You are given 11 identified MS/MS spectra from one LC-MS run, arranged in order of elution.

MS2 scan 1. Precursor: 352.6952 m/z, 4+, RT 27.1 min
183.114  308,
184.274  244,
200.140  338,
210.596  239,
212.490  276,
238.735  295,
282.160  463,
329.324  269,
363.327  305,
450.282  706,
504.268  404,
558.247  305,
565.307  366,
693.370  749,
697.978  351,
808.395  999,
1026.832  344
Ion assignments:
| m/z | ion |
|---|---|
| 450.282 | y3 |
| 565.307 | y4 |
| 693.370 | y5 |
| 808.395 | y6 |
| 504.268 | y8++ |
| 183.114 | b2-H2O |
| 200.140 | internal AK |
Best match: VTSIAKDQDKFR (90%)

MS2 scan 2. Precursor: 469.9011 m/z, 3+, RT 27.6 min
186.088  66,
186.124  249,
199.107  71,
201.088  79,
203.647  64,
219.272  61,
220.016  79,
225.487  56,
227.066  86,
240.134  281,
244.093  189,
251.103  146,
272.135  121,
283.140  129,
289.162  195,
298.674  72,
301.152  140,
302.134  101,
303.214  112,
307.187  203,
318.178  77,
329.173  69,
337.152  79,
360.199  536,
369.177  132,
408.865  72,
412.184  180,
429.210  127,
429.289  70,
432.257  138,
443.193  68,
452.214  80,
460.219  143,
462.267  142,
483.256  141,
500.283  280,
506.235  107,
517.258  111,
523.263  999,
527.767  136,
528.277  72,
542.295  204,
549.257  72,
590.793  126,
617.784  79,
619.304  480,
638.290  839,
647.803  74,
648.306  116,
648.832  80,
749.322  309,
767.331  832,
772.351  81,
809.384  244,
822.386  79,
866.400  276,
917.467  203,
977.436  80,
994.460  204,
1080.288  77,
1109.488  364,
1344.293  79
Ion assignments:
| m/z | ion |
|---|---|
| 289.162 | y2 |
| 360.199 | y3 |
| 523.263 | y4 |
| 638.290 | y5 |
| 767.331 | y6 |
| 866.400 | y7 |
| 994.460 | y8 |
| 1109.488 | y9 |
| 647.803 | y11++ |
| 542.295 | b5 |
| 272.135 | y2-NH3 |
| 506.235 | y4-NH3 |
| 749.322 | y6-H2O |
| 977.436 | y8-NH3 |
| 199.107 | b4-NH3++ |
| 186.088 | internal AN |
| 186.124 | internal GK |
| 244.093 | internal DQ |
| 301.152 | internal GKD |
| 429.210 | internal GKDQ |
| 648.306 | y11++ M+1 |
Best match: IGKDQVEDYANR (99%)

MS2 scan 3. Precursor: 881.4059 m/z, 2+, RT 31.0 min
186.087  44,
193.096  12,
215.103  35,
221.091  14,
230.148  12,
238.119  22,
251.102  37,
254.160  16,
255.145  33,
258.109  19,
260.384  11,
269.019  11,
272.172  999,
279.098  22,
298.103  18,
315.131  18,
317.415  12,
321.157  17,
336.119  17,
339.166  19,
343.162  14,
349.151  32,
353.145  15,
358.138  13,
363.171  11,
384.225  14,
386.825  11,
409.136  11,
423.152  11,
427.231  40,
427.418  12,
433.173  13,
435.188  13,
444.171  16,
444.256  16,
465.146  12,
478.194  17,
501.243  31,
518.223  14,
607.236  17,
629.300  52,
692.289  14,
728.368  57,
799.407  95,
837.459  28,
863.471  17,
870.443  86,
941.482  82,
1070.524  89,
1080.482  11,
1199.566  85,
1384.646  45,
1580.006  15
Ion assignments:
| m/z | ion |
|---|---|
| 272.172 | y2 |
| 501.243 | y5 |
| 629.300 | y6 |
| 728.368 | y7 |
| 799.407 | y8 |
| 870.443 | y9 |
| 941.482 | y10 |
| 1070.524 | y11 |
| 1199.566 | y12 |
| 1384.646 | y14 |
| 215.103 | b2 |
| 435.188 | b4 |
| 692.289 | b6 |
| 254.160 | y2-H2O |
| 255.145 | y2-NH3 |
| 186.087 | internal GQ |
| 193.096 | internal YG-CO |
| 221.091 | internal YG |
| 251.102 | internal DY-CO |
| 258.109 | internal QE |
| 279.098 | internal DY |
| 315.131 | internal GQE |
| 336.119 | internal DYG |
| 343.162 | internal EAAA |
| 349.151 | internal YGQ |
| 358.138 | internal QGGD |
| 444.171 | internal GQEE |
| 478.194 | internal YGQE |
Best match: VDYGQEEAAAVQGGDPR (99%)

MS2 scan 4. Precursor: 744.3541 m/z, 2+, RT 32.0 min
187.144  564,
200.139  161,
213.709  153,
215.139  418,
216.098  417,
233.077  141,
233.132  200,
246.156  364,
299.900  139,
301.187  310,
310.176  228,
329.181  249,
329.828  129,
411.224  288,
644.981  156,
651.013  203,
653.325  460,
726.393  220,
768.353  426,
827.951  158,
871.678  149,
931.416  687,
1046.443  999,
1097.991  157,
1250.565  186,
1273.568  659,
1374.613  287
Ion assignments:
| m/z | ion |
|---|---|
| 310.176 | y2 |
| 411.224 | y3 |
| 653.325 | y5 |
| 768.353 | y6 |
| 931.416 | y7 |
| 1046.443 | y8 |
| 1273.568 | y11 |
| 1374.613 | y12 |
| 215.139 | b2 |
| 329.181 | b4 |
| 187.144 | a2 |
| 301.187 | a4 |
| 216.098 | internal TGG |
Best match: ITGGLDYDNQTYK (99%)

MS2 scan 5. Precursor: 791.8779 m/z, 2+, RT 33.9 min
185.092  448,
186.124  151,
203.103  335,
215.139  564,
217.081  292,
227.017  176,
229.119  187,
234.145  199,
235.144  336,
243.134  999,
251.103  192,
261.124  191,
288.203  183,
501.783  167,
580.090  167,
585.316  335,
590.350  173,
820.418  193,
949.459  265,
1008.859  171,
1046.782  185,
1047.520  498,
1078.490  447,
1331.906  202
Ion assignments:
| m/z | ion |
|---|---|
| 234.145 | y2 |
| 590.350 | y6 |
| 1078.490 | y10 |
| 243.134 | b2 |
| 215.139 | a2 |
Best match: IEYVEDEDGSVISK (90%)

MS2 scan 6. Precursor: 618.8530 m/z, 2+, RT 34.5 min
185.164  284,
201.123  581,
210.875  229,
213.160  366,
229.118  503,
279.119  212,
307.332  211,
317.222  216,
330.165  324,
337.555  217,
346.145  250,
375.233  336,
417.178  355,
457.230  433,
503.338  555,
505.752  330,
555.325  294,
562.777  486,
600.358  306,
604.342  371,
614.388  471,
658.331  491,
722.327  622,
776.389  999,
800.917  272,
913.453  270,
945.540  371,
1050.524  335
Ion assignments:
| m/z | ion |
|---|---|
| 317.222 | y3 |
| 614.388 | y6 |
| 945.540 | y9 |
Best match: KYAPYPTVGLK (90%)

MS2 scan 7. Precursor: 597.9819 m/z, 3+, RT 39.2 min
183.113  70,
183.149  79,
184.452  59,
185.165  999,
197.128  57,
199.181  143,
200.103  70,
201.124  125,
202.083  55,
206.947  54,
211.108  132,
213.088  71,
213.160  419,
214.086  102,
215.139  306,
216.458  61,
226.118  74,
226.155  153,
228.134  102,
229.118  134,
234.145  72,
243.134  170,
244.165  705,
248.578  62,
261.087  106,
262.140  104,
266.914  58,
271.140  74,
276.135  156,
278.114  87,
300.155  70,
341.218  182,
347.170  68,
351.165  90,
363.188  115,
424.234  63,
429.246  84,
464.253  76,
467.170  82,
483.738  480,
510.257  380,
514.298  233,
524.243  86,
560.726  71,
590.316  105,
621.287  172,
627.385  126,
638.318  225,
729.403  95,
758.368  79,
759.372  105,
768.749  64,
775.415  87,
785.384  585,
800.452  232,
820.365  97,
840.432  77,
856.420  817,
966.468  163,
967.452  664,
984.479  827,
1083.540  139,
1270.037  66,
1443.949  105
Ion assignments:
| m/z | ion |
|---|---|
| 244.165 | y2 |
| 514.298 | y6 |
| 627.385 | y7 |
| 243.134 | b2 |
| 758.368 | b7 |
| 226.155 | y2-H2O |
| 215.139 | a2 |
Best match: IENDKTGIFM(ox)IGGGVPK (90%)

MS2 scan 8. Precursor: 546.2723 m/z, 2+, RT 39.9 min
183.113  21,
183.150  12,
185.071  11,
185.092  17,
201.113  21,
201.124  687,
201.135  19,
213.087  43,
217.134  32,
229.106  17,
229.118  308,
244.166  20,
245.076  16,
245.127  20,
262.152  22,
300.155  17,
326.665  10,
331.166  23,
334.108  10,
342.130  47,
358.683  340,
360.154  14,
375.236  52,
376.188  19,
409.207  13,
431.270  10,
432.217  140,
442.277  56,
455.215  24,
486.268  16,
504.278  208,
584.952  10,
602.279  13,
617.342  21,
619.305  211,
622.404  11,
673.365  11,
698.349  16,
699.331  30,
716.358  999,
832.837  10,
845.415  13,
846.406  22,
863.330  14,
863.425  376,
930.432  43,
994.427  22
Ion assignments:
| m/z | ion |
|---|---|
| 262.152 | y2 |
| 375.236 | y3 |
| 504.278 | y4 |
| 619.305 | y5 |
| 716.358 | y6 |
| 358.683 | y6++ |
| 863.425 | y7 |
| 432.217 | y7++ |
| 229.118 | b2 |
| 376.188 | b3 |
| 245.127 | y2-NH3 |
| 486.268 | y4-H2O |
| 602.279 | y5-NH3 |
| 698.349 | y6-H2O |
| 699.331 | y6-NH3 |
| 845.415 | y7-H2O |
| 846.406 | y7-NH3 |
| 201.124 | a2 |
| 185.092 | internal PD-CO |
| 213.087 | internal PD |
| 245.076 | internal DE |
| 342.130 | internal PDE |
| 360.154 | internal FPD |
| 455.215 | internal PDEI |
Best match: DIFPDEISR (99%)

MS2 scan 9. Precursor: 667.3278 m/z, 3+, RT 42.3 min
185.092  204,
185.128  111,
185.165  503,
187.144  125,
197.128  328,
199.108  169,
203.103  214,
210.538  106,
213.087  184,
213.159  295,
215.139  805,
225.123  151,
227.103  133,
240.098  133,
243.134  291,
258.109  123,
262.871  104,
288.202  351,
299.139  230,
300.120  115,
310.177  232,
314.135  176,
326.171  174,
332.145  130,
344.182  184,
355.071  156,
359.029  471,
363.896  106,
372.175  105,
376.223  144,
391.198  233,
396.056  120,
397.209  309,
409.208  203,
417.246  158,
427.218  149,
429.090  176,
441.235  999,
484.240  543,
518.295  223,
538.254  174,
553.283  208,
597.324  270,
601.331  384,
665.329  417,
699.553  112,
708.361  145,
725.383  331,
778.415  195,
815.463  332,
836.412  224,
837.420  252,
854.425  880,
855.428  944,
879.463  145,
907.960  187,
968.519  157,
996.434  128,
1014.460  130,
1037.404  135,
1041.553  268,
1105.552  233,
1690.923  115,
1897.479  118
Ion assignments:
| m/z | ion |
|---|---|
| 288.202 | y2 |
| 417.246 | y3 |
| 518.295 | y4 |
| 665.329 | y5 |
| 778.415 | y6 |
| 879.463 | y7 |
| 1105.552 | y9 |
| 553.283 | y9++ |
| 213.159 | b2 |
| 376.223 | b3 |
| 601.331 | y5-CH4SO |
| 815.463 | y7-CH4SO |
| 1041.553 | y9-CH4SO |
| 185.165 | a2 |
Best match: VLYYGPDSPETLM(ox)TELR (99%)

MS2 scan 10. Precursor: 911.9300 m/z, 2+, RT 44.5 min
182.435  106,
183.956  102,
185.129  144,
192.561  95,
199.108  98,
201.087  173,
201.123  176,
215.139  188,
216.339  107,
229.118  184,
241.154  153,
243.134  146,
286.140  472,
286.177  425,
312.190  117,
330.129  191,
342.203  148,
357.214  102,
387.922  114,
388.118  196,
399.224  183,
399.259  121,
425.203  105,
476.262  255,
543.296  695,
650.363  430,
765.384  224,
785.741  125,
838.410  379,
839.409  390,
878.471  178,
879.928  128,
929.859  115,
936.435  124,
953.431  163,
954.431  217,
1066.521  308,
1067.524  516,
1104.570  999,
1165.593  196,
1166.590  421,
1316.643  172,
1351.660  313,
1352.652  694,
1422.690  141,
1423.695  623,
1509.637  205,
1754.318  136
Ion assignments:
| m/z | ion |
|---|---|
| 650.363 | y6 |
| 765.384 | y7 |
| 878.471 | y8 |
| 1104.570 | y10 |
| 243.134 | b2 |
| 1316.643 | y12-CH4SO |
| 838.410 | y15-H2O++ |
| 425.203 | b4-H2O |
| 215.139 | a2 |
| 286.177 | a3 |
| 879.928 | prec-CH4SO++ |
| 286.140 | internal IDG |
| 330.129 | internal AEE |
| 399.224 | internal IDGL |
Best match: ELAEEM(ox)PEIDGLFGTR (90%)

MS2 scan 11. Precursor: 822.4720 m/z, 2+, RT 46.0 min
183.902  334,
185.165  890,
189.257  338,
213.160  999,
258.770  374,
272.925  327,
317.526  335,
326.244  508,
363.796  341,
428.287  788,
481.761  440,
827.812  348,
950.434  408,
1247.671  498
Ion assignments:
| m/z | ion |
|---|---|
| 428.287 | y4 |
| 1247.671 | y11 |
| 213.160 | b2 |
| 326.244 | b3 |
| 185.165 | a2 |
Best match: IVLATEQFLNSPALK (90%)

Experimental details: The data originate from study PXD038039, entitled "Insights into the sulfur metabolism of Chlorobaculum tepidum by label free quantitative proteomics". Material from Chlorobaculum tepidum TLS was analysed. Lysis in S-TRAP buffer, TCEP/IAA, S-TRAP digestion, C18 desalting; nanoLC (C18, 45 min gradient for globules, 180 min for cells) on Orbitrap Fusion Lumos, DDA, HCD. Experimental condition: material: extracellular sulfur globules; time: 20 hours post incubation. Digestion protease: trypsin. Fragment ions were generated by HCD.